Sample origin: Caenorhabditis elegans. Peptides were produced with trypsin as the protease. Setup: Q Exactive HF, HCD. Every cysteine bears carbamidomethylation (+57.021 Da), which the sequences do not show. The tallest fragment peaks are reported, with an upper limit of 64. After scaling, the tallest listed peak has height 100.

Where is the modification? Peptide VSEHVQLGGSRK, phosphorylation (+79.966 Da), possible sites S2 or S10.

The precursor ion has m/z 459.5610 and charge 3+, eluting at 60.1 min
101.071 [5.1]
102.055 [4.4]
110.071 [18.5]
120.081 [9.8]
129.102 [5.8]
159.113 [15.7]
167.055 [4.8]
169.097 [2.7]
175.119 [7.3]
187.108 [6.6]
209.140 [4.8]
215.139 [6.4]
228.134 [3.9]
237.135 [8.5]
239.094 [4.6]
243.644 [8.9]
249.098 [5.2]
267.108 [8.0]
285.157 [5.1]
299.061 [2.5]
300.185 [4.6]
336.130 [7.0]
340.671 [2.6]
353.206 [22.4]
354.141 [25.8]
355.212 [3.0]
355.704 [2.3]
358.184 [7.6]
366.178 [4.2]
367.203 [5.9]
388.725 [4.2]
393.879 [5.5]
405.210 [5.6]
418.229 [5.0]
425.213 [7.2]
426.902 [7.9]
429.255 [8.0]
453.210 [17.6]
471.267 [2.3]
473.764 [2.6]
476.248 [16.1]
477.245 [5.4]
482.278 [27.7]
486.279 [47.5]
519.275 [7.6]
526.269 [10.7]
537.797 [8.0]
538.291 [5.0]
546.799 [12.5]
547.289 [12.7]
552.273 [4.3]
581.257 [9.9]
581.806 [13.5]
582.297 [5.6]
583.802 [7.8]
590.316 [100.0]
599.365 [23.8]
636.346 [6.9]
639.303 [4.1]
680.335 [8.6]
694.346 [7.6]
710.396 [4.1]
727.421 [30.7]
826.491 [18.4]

The site that agrees with b2 at 187.108, b4 at 453.210 and b6 at 680.335 is S10 and not S2. Site assignment: S10 (VSEHVQLGGS[Phospho]RK).

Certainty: almost certain
Fragment matches: 101.071 imm Q, 102.055 imm E, 110.071 imm H, 129.102 y1-H2O, 159.113 a2, 169.097 b2-H2O, 187.108 b2, 209.140 internal HV-CO, 228.134 internal VQ, 237.135 internal HV, 243.644 y5-H3PO4++, 249.098 internal EH-H2O, 267.108 internal EH, 300.185 y6-H3PO4++, 336.130 internal SEH-H2O, 340.671 b6++, 354.141 internal SEH, 366.178 internal EHV, 425.213 a4, 426.902 p-H3PO4+++, 429.255 y4-H3PO4, 453.210 b4, 482.278 y9-H3PO4++, 486.279 y5-H3PO4, 546.799 y10-H3PO4++, 552.273 b5, 590.316 y11-H3PO4++, 599.365 y6-H3PO4, 639.303 y11++, 680.335 b6, 727.421 y7-H3PO4, 826.491 y8-H3PO4